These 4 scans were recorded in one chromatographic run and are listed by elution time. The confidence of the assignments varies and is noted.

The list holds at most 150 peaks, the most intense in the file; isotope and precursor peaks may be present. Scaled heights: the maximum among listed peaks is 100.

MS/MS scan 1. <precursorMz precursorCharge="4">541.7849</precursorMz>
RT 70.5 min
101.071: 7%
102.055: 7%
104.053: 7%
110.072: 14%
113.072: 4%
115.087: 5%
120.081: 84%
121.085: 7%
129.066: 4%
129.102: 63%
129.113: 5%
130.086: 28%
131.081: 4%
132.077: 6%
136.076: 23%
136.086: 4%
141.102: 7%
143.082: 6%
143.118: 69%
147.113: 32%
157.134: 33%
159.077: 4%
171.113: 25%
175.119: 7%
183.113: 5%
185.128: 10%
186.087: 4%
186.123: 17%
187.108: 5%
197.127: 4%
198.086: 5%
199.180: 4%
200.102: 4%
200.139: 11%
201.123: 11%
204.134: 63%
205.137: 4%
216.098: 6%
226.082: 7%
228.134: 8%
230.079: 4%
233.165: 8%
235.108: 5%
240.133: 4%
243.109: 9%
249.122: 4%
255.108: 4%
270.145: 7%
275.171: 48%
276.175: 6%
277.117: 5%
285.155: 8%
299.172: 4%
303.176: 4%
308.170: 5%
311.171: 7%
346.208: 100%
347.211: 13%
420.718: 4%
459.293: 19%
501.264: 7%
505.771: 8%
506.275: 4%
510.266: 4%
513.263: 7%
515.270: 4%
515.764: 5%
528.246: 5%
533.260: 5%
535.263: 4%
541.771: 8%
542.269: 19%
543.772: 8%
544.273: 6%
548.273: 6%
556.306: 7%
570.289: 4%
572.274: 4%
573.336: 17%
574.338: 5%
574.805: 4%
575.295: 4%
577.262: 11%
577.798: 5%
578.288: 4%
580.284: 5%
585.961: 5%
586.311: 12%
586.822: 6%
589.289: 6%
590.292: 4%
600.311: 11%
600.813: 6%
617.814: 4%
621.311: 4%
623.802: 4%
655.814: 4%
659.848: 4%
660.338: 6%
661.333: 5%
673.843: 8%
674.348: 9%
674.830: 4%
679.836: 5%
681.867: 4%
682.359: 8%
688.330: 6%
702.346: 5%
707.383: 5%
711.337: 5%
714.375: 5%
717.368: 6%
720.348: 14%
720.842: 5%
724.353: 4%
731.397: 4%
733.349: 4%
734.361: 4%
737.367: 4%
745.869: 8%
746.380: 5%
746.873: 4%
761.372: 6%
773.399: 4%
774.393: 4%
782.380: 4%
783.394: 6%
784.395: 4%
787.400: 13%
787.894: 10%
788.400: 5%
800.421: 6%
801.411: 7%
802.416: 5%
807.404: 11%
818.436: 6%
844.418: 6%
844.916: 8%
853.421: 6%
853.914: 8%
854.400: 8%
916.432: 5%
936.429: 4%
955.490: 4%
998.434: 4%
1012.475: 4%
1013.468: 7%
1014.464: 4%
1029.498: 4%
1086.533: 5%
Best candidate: AVNQDK(cam)KNMLFSGTNIAAGK
ID confidence: very weak, 30%
Close rivals: AVNQDKK(cam)NMLFSGTNIAAGK - very weak, 30%; AVNQDKKNM(cam)LFSGTNIAAGK - very weak, 5%
Too few site-determining ions to place the modification firmly.
Fragment ions (top candidate): Q immonium at 101.071; M immonium at 104.053; int AA-CO at 115.087; F immonium at 120.081; F immonium 13C at 121.085; int AG at 129.066; y1-H2O at 129.102; y1-NH3 at 130.086; int GT-CO at 131.081; int AA at 143.082; a2 at 143.118; y1 at 147.113; int IA-CO at 157.134; int GT at 159.077; b2 at 171.113; int IA at 185.128; y2-H2O at 186.123; y2-NH3 at 187.108; int TN-H2O at 198.086; int AAG at 200.102; int NI-CO at 200.139; y2 at 204.134; y2 13C at 205.137; int TN at 216.098; int NI at 228.134; int FS at 235.108; int NQ at 243.109; y3 at 275.171; y3 13C at 276.175; b3 at 285.155; int NIA at 299.172; y4 at 346.208; y4 13C at 347.211; y5 at 459.293; b5 at 528.246; b9-NH3^2 at 535.263; b9^2 at 543.772; b9^2 13C at 544.273; y6-NH3 at 556.306; y6 at 573.336; y6 13C at 574.338; b10^2 at 600.311; b10^2 13C at 600.813; b11^2 at 673.843; b11^2 13C at 674.348; y8-NH3 at 714.375; b12^2 at 717.368; y8 at 731.397; b13-NH3^2 at 737.367; b13^2 at 745.869; b14-H2O^2 at 787.400; y9-H2O at 800.421; y9-NH3 at 801.411; y9-NH3 13C at 802.416; y9 at 818.436; b15-H2O^2 at 844.418; b15-NH3^2 at 844.916; b15^2 at 853.421; b8 at 955.490; b9 at 1086.533

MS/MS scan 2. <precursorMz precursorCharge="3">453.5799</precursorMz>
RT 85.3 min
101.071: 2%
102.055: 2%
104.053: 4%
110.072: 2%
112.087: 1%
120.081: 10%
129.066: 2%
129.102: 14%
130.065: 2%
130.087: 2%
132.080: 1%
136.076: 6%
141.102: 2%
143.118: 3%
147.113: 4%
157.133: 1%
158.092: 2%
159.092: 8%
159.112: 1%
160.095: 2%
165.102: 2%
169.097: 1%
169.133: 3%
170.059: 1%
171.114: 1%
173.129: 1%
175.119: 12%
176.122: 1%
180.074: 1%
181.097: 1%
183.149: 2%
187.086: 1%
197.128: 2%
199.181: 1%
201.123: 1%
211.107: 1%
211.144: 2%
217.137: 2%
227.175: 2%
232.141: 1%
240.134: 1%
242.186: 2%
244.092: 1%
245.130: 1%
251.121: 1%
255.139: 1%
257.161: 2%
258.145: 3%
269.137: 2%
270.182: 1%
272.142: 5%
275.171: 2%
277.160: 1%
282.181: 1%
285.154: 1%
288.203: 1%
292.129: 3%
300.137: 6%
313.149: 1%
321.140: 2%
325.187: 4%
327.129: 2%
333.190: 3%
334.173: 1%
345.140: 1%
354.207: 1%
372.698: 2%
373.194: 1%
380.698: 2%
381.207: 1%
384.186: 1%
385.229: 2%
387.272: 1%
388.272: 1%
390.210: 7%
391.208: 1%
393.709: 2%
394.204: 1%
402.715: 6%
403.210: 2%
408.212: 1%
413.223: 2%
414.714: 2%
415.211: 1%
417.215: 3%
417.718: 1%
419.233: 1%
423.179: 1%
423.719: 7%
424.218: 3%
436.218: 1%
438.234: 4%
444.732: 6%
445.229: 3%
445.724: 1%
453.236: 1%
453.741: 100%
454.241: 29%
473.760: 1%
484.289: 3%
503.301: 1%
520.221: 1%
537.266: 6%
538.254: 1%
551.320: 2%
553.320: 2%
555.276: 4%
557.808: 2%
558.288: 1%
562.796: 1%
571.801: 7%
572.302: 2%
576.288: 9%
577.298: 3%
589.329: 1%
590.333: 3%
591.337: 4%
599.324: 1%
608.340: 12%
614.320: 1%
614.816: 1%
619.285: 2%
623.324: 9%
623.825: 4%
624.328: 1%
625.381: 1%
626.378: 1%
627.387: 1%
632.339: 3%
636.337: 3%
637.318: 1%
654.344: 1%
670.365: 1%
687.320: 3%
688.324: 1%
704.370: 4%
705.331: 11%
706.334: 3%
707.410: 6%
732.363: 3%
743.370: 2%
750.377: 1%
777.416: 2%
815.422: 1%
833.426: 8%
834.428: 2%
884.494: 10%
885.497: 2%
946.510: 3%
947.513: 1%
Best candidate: IMS(-h2o)VIKEWGTGR
ID confidence: strong, 85%
Close rivals: none found
Modified residues: dehydration on S3
Monoisotopic mass: 1357.7176 Da
Stretches of unproven order: S3-V4
Fragment ions: E immonium at 102.055; M immonium at 104.053; R-NH3 immonium at 112.087; y1-NH3 at 158.092; W immonium at 159.092; W immonium 13C at 160.095; y1 at 175.119; y1 13C at 176.122; a2 at 217.137; y2 at 232.141; b2 at 245.130; int S(-h2o)VI at 282.181; int MS(-h2o)V at 300.137; y3 at 333.190; a4 at 385.229; y4 at 390.210; y7-H2O^2 at 408.212; b4 at 413.223; y7^2 at 417.215; y7^2 13C at 417.718; y8^2 at 473.760; y10^2 at 557.808; y5 at 576.288; y11-H2O^2 at 614.320; y11-H2O^2 13C at 614.816; y11^2 at 623.324; y11^2 13C at 623.825; y11^2 13C2 at 624.328; y6-H2O at 687.320; y6-H2O 13C at 688.324; y6 at 705.331; y6 13C at 706.334; y7-H2O at 815.422; y7 at 833.426; y7 13C at 834.428; y8 at 946.510; y8 13C at 947.513

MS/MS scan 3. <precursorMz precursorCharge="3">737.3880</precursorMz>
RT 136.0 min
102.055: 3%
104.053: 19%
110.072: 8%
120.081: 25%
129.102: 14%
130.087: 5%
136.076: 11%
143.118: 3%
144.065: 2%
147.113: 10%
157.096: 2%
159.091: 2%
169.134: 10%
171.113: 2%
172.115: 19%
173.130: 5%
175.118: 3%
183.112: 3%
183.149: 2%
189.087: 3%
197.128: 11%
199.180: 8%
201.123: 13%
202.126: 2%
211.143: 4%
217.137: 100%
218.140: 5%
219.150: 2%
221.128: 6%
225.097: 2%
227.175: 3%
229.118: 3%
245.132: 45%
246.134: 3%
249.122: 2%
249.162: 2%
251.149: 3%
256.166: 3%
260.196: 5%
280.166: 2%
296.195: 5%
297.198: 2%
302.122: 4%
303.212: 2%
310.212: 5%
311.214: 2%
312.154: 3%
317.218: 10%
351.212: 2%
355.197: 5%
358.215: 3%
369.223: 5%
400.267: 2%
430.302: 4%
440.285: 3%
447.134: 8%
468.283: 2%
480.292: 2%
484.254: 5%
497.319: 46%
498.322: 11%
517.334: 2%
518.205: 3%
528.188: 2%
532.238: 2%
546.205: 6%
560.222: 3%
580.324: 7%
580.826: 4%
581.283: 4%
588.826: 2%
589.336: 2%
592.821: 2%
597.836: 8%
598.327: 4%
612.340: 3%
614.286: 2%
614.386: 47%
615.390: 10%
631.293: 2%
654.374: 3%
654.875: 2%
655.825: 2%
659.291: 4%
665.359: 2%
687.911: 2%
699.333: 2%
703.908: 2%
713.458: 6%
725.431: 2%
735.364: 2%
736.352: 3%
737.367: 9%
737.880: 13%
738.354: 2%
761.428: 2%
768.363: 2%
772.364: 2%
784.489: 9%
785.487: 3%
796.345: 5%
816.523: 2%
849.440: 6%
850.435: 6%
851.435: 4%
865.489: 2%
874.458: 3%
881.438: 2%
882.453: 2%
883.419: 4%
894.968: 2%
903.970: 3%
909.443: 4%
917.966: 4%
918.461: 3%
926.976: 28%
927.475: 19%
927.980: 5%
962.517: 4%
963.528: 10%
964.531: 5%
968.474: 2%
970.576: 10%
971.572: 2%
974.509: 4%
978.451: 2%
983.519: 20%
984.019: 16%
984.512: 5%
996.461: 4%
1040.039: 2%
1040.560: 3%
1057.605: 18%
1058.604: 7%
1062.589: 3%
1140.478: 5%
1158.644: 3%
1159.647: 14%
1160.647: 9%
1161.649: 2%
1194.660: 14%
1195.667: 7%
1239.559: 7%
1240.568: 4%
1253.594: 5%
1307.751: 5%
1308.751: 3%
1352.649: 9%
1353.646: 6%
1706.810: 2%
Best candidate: MLIS(fo)SEDVLHSWAVPSLGLK
ID confidence: weak, 45%
Close rivals: MLISS(fo)EDVLHSWAVPSLGLK - weak, 40%
Too few site-determining ions to place the modification firmly.
Fragment ions (top candidate): E immonium at 102.055; M immonium at 104.053; H immonium at 110.072; y1-H2O at 129.102; y1-NH3 at 130.087; int AV-CO at 143.118; y1 at 147.113; W immonium at 159.091; int VP-CO at 169.134; int AV at 171.113; int SL-CO at 173.130; int SL-H2O at 183.112; int VP at 197.128; int LI-CO at 199.180; int SL at 201.123; int SL 13C at 202.126; a2 at 217.137; a2 13C at 218.140; int HS at 225.097; int LI at 227.175; int IS(fo) at 229.118; b2 at 245.132; b2 13C at 246.134; int LH at 251.149; y2 at 260.196; y3 at 317.218; int AVPS at 355.197; b3 at 358.215; y4 at 430.302; int S(fo)SED at 447.134; int PSLGL at 468.283; y5 at 517.334; y11-H2O^2 at 588.826; y11^2 at 597.836; y6 at 614.386; y6 13C at 615.390; y12^2 at 654.374; y12^2 13C at 654.875; y13^2 at 703.908; y7 at 713.458; y14^2 at 761.428; y8 at 784.489; y8 13C at 785.487; y17-H2O^2 at 917.966; y17-H2O^2 13C at 918.461; y17^2 at 926.976; y17^2 13C at 927.475; y17^2 13C2 at 927.980; y9 at 970.576; y9 13C at 971.572; y18-H2O^2 at 974.509; y18^2 at 983.519; y18^2 13C at 984.019; y18^2 13C2 at 984.512; y10 at 1057.605; y10 13C at 1058.604; y11 at 1194.660; y11 13C at 1195.667; y12 at 1307.751; y12 13C at 1308.751

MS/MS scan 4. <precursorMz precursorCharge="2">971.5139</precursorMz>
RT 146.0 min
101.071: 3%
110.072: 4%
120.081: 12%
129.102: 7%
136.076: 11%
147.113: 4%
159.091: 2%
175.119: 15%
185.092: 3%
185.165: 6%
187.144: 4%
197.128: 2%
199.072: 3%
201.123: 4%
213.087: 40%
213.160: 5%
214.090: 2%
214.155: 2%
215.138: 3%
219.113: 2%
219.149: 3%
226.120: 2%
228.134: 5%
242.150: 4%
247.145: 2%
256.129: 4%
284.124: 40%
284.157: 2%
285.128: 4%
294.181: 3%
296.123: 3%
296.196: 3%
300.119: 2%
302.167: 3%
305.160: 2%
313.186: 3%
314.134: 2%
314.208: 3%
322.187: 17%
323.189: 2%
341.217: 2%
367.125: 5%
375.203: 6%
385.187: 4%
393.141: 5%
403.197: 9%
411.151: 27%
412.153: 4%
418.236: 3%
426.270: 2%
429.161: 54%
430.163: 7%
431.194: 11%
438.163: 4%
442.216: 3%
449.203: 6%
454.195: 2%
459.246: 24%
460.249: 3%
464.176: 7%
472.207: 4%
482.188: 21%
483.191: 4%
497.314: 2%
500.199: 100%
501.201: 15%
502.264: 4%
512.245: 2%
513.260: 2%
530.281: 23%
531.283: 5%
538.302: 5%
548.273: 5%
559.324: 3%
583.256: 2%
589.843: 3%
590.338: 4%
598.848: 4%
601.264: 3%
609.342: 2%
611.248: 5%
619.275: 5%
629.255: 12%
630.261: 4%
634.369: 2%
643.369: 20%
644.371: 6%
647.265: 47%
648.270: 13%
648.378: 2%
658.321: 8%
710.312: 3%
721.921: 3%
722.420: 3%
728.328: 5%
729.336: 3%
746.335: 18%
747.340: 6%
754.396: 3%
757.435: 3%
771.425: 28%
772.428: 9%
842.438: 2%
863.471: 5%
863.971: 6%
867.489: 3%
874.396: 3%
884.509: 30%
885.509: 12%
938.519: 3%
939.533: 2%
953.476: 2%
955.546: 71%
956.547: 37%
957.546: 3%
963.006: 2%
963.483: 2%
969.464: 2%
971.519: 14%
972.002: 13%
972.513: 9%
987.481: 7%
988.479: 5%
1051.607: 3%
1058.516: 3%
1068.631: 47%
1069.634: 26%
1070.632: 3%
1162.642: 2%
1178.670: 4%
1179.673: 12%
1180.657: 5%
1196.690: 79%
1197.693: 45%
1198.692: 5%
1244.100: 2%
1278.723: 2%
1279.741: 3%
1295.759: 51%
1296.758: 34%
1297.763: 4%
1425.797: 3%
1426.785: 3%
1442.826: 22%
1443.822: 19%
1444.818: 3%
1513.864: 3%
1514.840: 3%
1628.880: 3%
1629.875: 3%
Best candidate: (fo)-TSPDAFVQIALQLAHFR
ID confidence: moderate, 80%
Close rivals: TS(fo)PDAFVQIALQLAHFR - very weak, 5%
Too few site-determining ions to place the modification firmly.
Fragment ions (top candidate): Q immonium at 101.071; H immonium at 110.072; F immonium at 120.081; y1 at 175.119; int SP at 185.092; b2-H2O at 199.072; int PD at 213.087; int PD 13C at 214.090; int QI-CO at 214.155; int AF at 219.113; int FV-CO at 219.149; int VQ at 228.134; int QI at 242.150; int FV at 247.145; int PDA at 284.124; int PDA 13C at 285.128; b3-H2O at 296.123; int SPD at 300.119; y2-NH3 at 305.160; int QIA at 313.186; b3 at 314.134; y2 at 322.187; y2 13C at 323.189; int VQI at 341.217; int FVQ at 375.203; b4-H2O at 411.151; b4-H2O 13C at 412.153; int QIAL at 426.270; b4 at 429.161; b4 13C at 430.163; int PDAF at 431.194; y3-NH3 at 442.216; y3 at 459.246; y3 13C at 460.249; a5 at 472.207; b5-H2O at 482.188; b5-H2O 13C at 483.191; b5 at 500.199; b5 13C at 501.201; y4-NH3 at 513.260; y4 at 530.281; y4 13C at 531.283; y10-NH3^2 at 590.338; y10^2 at 598.848; a6 at 619.275; b6-H2O at 629.255; b6-H2O 13C at 630.261; y5 at 643.369; y5 13C at 644.371; b6 at 647.265; b6 13C at 648.270; y11^2 at 648.378; int PDAFVQ at 658.321; y12^2 at 721.921; y12^2 13C at 722.420; b7-H2O at 728.328; b7-H2O 13C at 729.336; b7 at 746.335; b7 13C at 747.340; y6-NH3 at 754.396; y13^2 at 757.435; y6 at 771.425; y6 13C at 772.428; y15^2 at 863.471; y15^2 13C at 863.971; y7-NH3 at 867.489; b8 at 874.396; y7 at 884.509; y7 13C at 885.509; y8-NH3 at 938.519; y8 at 955.546; y8 13C at 956.547; y8 13C2 at 957.546; prec-NH3^2 at 963.006; b9-H2O at 969.464; prec^2 at 971.519; b9 at 987.481; b9 13C at 988.479; y9-NH3 at 1051.607; b10 at 1058.516; y9 at 1068.631; y9 13C at 1069.634; y9 13C2 at 1070.632; y10-NH3 at 1179.673; y10 at 1196.690; y10 13C at 1197.693; y10 13C2 at 1198.692; y11-NH3 at 1278.723; y11 at 1295.759; y11 13C at 1296.758; y11 13C2 at 1297.763; y12-NH3 at 1425.797; y12 at 1442.826; y12 13C at 1443.822; y12 13C2 at 1444.818; y13 at 1513.864; y14 at 1628.880; y14 13C at 1629.875

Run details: Taxon: Mus musculus. The sample was digested using trypsin.